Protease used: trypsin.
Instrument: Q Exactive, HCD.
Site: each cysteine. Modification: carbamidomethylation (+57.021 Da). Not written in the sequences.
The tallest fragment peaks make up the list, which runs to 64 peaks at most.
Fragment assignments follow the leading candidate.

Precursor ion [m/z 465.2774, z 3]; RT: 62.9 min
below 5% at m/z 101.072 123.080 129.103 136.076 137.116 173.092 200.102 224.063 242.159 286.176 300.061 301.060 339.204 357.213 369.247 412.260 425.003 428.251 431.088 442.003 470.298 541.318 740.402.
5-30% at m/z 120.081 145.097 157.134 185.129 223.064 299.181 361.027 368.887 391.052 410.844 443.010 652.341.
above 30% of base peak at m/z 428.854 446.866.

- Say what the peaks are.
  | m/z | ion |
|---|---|
| 242.159 | y2 |
| 299.181 | y3 |
| 412.260 | y4 |
| 740.402 | y7 |
| 173.092 | b2 |
| 286.176 | b3 |
| 357.213 | b4 |
| 470.298 | b5 |
| 137.116 | y1-H2O |
| 652.341 | y6-NH3 |
| 339.204 | b4-H2O |
| 145.097 | a2 |
| 101.072 | imm(Q) |

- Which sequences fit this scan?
    TALALAIAQELGSK[+8.0142], confident

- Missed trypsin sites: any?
  There are none.